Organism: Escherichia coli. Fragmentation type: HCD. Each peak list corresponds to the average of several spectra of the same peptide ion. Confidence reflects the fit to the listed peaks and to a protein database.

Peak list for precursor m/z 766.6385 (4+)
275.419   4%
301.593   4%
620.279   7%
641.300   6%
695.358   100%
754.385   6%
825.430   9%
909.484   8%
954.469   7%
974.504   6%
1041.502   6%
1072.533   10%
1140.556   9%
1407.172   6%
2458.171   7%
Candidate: RSYYALAESVKN(deam)IFGYQYTIPTHQGR (prob. 90%)
Elemental formula: C140H207N37O41; Matched intensity: 83%; Species: Escherichia coli
Fragment matches:
275.419   4% = unknown
301.593   4% = unknown
620.279   7% = unknown
641.300   6% = b5
695.358   100% = y6
754.385   6% = b6
825.430   9% = b7
909.484   8% = y8
954.469   7% = b8
974.504   6% = unknown
1041.502   6% = b9
1072.533   10% = y9
1140.556   9% = b10
1407.172   6% = unknown
2458.171   7% = unknown